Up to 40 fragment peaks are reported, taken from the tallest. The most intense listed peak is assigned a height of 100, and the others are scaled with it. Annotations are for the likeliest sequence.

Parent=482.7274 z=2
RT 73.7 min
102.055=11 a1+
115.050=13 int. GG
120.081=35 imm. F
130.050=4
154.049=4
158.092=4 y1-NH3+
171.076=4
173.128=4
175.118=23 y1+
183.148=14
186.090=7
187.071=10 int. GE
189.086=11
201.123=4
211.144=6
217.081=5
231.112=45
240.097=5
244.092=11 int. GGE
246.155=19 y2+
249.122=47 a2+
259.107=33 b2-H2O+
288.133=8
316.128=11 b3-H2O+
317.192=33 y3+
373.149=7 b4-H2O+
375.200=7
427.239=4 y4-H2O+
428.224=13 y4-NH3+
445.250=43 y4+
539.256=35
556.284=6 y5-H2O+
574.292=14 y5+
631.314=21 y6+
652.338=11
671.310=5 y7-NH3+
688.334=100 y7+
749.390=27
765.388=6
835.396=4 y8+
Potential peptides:
- EFGGEQAAR, 0.99
PTMs: none | Elemental formula: C40H61N13O15 | Explained intensity: 70% | Organism: Vibrio cholerae | Stretches of unproven order: none

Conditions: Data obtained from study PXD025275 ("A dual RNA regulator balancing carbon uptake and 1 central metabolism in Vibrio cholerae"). Origin (species): Vibrio cholerae O1 biovar El Tor str. N16961. Protease used: trypsin. Spectra were recorded on Q Exactive Plus using HCD fragmentation.